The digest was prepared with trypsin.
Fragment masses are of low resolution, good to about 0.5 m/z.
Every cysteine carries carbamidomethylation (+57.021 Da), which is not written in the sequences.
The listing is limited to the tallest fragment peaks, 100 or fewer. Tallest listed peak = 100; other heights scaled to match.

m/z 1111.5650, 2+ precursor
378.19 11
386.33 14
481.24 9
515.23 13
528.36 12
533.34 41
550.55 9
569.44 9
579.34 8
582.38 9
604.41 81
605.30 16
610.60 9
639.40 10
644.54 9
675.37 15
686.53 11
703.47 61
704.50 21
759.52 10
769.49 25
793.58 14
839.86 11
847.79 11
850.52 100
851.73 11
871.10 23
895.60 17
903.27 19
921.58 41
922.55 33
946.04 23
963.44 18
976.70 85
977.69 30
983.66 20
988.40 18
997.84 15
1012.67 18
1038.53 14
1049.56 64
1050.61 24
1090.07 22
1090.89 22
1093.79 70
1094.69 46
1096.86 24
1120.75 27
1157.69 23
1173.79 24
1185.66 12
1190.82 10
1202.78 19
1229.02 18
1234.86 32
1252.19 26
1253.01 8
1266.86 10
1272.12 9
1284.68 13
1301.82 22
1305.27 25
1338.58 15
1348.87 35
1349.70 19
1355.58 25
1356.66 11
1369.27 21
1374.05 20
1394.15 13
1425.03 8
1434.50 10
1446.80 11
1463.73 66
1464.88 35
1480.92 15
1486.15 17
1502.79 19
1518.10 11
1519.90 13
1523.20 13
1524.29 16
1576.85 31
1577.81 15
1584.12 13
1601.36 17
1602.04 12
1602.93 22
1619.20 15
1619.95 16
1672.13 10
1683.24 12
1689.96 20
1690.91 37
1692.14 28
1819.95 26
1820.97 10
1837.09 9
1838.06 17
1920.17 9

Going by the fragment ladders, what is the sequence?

Precursor (2+) at m/z 1111.5650: neutral mass 2221.115 Da.

Starting from water plus a proton (19.018), the y series reads from the C-terminus:
y? 386.33: +367.31 = residues not identified by this step
y? 533.34: +147.01 = F
y? 604.41: +71.07 = A
y? 703.47: +99.06 = V
y? 850.52: +147.05 = F
y? 921.58: +71.06 = A
y? 1049.56: +127.98 = K/Q
y? 1120.75: +71.19 = A
y? 1234.86: +114.11 = N
y? 1348.87: +114.01 = N
y? 1463.73: +114.86 = D
y? 1576.85: +113.12 = L/I
y? 1690.91: +114.06 = N
From the last y ion to the whole peptide (MH+): 531.21 = residues not identified by this step

b series | from N-terminus | start H+ (1.007):
b? 759.52: +758.51 = residues not identified by this step
b? 1173.79: +414.27 = residues not identified by this step
b? 1301.82: +128.03 = K/Q
b? 1519.90: +218.08 = possibly A + F, or A + M(+15.99), or M + S
b? 1689.96: +170.06 = possibly A + V, or G + L/I
b? 1837.09: +147.13 = F
Remaining mass between the last b ion and MH+ - H2O: 367.02 = residues not identified by this step

Putting the steps together: [gap 531.21]NLDNNA(K/Q)AFVAF[gap 367.31]. This is not a full sequence. L is written for L/I.

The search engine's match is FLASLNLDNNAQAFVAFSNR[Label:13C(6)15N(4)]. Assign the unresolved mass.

FLASL weighs 531.306, for the gap of 531.21.
SNR[Label:13C(6)15N(4)] weighs 367.184, for the gap of 367.31.
Its calculated mass is 2221.116 Da, and the precursor gives 2221.115.

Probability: 99%
Identified fragments: 386.33 y3 | 533.34 y4 | 604.41 y5 | 605.30 y5 13C | 703.47 y6 | 704.50 y6 13C | 759.52 b7 | 850.52 y7 | 921.58 y8 | 946.04 y17++ | 1049.56 y9 | 1050.61 y9 13C | 1120.75 y10 | 1173.79 b11 | 1234.86 y11 | 1284.68 b12-NH3 | 1301.82 b12 | 1348.87 y12 | 1349.70 y12 13C | 1463.73 y13 | 1464.88 y13 13C | 1502.79 b14-NH3 | 1519.90 b14 | 1576.85 y14 | 1577.81 y14 13C | 1689.96 b16 | 1690.91 y15 | 1819.95 b17-NH3 | 1820.97 b17-NH3 13C | 1837.09 b17